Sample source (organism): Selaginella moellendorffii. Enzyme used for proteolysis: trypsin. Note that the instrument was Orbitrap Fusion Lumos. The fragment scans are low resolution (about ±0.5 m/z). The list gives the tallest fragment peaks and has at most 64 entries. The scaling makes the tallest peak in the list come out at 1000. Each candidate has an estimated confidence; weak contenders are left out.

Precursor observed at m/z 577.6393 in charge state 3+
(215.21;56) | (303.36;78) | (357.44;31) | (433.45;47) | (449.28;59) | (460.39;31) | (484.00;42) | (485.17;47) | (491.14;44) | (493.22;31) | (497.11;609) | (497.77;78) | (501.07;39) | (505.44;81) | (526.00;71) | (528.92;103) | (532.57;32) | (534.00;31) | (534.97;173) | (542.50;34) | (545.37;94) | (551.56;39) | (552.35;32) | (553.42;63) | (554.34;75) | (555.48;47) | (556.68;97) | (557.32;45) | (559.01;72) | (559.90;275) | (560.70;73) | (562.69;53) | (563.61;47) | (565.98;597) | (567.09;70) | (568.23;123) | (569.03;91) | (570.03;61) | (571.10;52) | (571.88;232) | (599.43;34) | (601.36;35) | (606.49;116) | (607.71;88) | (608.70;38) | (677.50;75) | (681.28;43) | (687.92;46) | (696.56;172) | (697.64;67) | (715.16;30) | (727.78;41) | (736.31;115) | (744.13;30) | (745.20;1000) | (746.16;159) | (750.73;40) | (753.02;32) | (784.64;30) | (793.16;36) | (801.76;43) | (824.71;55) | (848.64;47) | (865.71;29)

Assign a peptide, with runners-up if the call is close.
1) ELPTRPTASTATSDRK [confident, 99%]

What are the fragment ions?
303.36 is y2 +RK; 505.44 is y4 +SD; 606.49 is y5 +T; 865.71 is y8 +STA; 568.23 is y11^2+ +PTA; 696.56 is y13^2+ +TR; 745.20 is y14^2+ +P; 497.11 is y14^3+; 534.97 is y15^3+ +L; 571.88 is precursor-18^3+

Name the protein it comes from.
Macro domain-containing protein (SELMODRAFT_444786, D8SCZ8), residues 72 to 87; it is shared, with other genes numbering 1.

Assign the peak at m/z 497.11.
m/z 497.11 is identified as y14^3+, representing the last 14 residues (PTRPTASTATSDRK), charge 3+.

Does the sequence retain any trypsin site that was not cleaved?
The missed-cleavage count is 1, with no cut after R15.

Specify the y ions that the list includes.
y2, y4, y5, y8, y11, y13, y14 and y15.